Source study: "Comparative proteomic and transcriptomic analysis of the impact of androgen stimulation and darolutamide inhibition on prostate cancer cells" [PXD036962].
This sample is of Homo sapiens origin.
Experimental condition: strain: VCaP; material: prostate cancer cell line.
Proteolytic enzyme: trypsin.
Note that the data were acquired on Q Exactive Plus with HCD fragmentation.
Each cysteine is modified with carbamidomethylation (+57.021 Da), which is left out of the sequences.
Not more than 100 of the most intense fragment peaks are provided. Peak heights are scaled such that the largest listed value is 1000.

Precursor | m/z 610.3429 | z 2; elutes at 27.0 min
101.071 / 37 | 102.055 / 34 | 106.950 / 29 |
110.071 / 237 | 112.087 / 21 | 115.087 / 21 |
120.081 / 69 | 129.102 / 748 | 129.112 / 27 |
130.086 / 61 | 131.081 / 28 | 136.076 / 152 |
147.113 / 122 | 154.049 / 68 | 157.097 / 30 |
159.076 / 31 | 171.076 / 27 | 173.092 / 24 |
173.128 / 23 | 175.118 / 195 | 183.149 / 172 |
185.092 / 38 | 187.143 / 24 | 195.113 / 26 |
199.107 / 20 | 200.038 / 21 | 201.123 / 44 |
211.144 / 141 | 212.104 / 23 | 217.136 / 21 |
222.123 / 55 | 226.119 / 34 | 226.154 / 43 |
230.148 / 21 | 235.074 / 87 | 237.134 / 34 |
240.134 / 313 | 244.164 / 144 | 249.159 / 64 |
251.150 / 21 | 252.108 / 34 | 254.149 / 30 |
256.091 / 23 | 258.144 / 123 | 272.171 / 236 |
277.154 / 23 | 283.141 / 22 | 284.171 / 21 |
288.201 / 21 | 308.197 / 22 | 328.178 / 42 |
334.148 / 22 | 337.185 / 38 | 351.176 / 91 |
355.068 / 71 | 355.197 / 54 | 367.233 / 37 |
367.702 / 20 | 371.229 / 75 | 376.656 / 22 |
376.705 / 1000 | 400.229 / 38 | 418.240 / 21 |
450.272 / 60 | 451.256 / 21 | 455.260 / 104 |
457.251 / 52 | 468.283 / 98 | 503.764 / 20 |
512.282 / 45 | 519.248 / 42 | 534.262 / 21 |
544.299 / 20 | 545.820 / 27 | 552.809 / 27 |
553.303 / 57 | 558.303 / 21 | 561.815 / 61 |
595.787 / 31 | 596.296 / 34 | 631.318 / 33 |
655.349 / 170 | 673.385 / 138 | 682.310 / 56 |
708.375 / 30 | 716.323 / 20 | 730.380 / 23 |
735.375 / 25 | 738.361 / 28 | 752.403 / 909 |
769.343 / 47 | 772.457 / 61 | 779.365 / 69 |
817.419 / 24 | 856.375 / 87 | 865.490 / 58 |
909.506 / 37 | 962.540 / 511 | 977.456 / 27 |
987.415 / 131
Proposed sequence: EKPLPPTPGQR
Certainty: confident, 99%
Molecular formula: C54H90N16O16
Calculated mass: 1218.6721 Da
Matched intensity: 50%
Cleavages seen: 8 of 10
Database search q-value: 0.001
Measured neutral mass: 1218.671 Da
Annotation:
101.071	Q immonium
102.055	a1
112.087	R-NH3 immonium
129.112	R immonium
175.118	y1
183.149	int(PL-CO)
195.113	int(PP)
199.107	int(PT)
211.144	int(PL)
226.154	int(KP)
230.148	a2
240.134	b2-H2O
258.144	b2
283.141	int(PGQ)
308.197	int(PLP)
328.178	y6++
337.185	b3-H2O
355.197	b3
367.702	y7-H2O++
376.705	y7++
450.272	b4-H2O
451.256	b4-NH3
457.251	y4
468.283	b4
545.820	y10++
558.303	y5
655.349	y6
735.375	y7-NH3
752.403	y7
865.490	y8
962.540	y9
Another precursor seems to contribute: SM[Oxidation]MSSYSAADR [z=2] - b2 235.074, y5 519.248, y6 682.310, y7 769.343, y8 856.375, y9 987.415